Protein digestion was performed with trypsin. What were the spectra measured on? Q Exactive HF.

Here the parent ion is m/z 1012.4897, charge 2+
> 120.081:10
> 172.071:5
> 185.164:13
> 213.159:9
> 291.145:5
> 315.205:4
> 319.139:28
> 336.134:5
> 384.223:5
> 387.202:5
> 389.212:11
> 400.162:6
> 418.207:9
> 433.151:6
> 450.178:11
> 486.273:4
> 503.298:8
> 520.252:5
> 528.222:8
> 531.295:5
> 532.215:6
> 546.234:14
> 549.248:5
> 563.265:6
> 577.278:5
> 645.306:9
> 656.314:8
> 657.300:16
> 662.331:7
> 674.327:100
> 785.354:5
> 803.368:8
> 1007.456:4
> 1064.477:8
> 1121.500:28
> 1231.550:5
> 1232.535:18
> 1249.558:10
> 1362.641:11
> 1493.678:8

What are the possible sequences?
VINGFMIQGGGFEPGMNQK (99%)

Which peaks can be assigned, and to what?
389.212 → y3+
520.252 → y4+
577.278 → y5+
674.327 → y6+
803.368 → y7+
1007.456 → y9+
1064.477 → y10+
1121.500 → y11+
1249.558 → y12+
1362.641 → y13+
1493.678 → y14+
213.159 → b2+
384.223 → b4+
531.295 → b5+
662.331 → b6+
657.300 → y6-NH3+
785.354 → y7-H2O+
1231.550 → y12-H2O+
1232.535 → y12-NH3+
645.306 → b6-NH3+
185.164 → a2+
503.298 → a5+
172.071 → internal-NG
319.139 → internal-NGF
336.134 → internal-GFM
400.162 → internal-PGMN
450.178 → internal-NGFM
528.222 → internal-PGMNQ
120.081 → imm(F)

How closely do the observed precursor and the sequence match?
The error is -0.3 ppm, given a calculated m/z of 1012.4901.

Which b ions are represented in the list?
b2, b4, b5 and b6.

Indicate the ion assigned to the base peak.
At m/z 674.327: y6+, corresponding to the last 6 residues (PGMNQK), charge 1+.

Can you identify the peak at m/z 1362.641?
The peak at m/z 1362.641 is the ion y13+, which here means the last 13 residues (IQGGGFEPGMNQK), charge 1+.